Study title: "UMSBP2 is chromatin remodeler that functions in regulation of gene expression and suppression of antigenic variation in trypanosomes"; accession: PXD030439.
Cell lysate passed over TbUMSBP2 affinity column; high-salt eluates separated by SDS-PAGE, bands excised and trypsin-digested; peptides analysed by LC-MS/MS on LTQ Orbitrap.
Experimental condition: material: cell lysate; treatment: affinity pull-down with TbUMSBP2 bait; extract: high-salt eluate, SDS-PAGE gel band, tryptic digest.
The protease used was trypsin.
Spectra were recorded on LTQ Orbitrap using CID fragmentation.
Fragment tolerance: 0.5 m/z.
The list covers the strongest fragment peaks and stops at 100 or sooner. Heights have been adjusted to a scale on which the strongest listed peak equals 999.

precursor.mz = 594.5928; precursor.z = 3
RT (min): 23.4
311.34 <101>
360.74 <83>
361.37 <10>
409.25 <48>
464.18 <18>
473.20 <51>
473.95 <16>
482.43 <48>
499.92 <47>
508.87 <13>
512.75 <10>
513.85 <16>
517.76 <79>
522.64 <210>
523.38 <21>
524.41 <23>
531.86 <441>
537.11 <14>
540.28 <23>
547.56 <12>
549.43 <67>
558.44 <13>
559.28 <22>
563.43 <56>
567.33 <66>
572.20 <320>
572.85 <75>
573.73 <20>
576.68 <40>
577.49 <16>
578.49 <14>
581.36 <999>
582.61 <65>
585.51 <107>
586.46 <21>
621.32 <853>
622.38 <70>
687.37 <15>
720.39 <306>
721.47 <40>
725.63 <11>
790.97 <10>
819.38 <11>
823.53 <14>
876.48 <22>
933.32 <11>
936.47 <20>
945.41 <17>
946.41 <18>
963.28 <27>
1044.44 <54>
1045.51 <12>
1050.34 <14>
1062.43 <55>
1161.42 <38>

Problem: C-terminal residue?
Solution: Arginine, R.

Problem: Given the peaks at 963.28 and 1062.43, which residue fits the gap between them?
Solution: The interval measures 99.15 and matches valine (V), residue mass 99.07.

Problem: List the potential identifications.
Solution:
#1 EGM(ox)HSGM(ox)SGGVVPDSFR (high)

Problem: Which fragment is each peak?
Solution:
b(12)^2	581.36
y(5)	621.32
b(11)^2	531.86
b(12)-H2O^2	572.20
y(6)	720.39
b(11)-H2O^2	522.64
y(5)^2	311.34
y(6)^2	360.74
y(5) iso1	622.38
b(11)	1062.43
b(11)-H2O	1044.44
b(10)-H2O^2	473.20
b(10)^2	482.43
y(3)	409.25
y(6) iso1	721.47
b(12)	1161.42
b(10)	963.28
y(4)	524.41
b(5)-H2O	540.28
y(8)	876.48
b(11)-H2O iso1	1045.51